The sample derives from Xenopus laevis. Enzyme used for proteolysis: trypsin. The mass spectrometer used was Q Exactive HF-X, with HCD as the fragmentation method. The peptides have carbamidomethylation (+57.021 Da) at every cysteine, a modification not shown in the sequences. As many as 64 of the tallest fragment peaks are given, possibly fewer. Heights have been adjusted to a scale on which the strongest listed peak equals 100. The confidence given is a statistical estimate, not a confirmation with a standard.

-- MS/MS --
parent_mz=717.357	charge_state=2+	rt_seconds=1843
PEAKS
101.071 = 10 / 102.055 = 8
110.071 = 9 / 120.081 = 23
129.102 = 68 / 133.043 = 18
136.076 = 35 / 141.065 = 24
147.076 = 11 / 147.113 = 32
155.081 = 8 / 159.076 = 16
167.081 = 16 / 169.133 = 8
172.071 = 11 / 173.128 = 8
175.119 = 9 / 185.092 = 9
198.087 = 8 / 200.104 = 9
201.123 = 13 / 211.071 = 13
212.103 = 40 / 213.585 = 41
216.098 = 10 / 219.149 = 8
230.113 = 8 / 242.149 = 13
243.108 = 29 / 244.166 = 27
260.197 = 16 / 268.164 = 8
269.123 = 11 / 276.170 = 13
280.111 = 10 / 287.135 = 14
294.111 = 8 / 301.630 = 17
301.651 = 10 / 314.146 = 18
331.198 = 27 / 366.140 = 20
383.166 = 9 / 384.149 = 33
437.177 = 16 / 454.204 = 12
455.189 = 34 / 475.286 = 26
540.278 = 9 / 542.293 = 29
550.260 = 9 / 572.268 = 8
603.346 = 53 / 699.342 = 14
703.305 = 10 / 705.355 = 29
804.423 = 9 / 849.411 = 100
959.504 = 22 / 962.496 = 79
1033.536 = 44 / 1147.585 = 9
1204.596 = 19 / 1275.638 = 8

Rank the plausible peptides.
GTAGNALMDGASQLK
Certainty: near certain
Next best: none in contention

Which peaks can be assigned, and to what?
[(101.071, "Q immonium"), (129.102, "y1-H2O"), (141.065, "b2-H2O"), (147.113, "y1"), (159.076, "b2"), (172.071, "internal-GN"), (198.087, "internal-SQ-H2O"), (212.103, "b3-H2O"), (216.098, "internal-SQ"), (230.113, "b3"), (242.149, "internal-QL"), (243.108, "internal-AGN"), (260.197, "y2"), (269.123, "b4-H2O"), (287.135, "b4"), (314.146, "internal-AGNA"), (383.166, "b5-H2O"), (384.149, "b5-NH3"), (454.204, "b6-H2O"), (455.189, "b6-NH3"), (475.286, "y4"), (603.346, "y6"), (849.411, "y8"), (962.496, "y9"), (1033.536, "y10"), (1147.585, "y11"), (1204.596, "y12"), (1275.638, "y13")]

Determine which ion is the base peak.
The peak at m/z 849.411 comes from y8, that is, the last 8 residues (MDGASQLK), charge 1+.

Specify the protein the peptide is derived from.
Fibrinogen beta chain (fgb.L, Q91589), residues 376 to 390 (other genes whose proteins hold it: 1).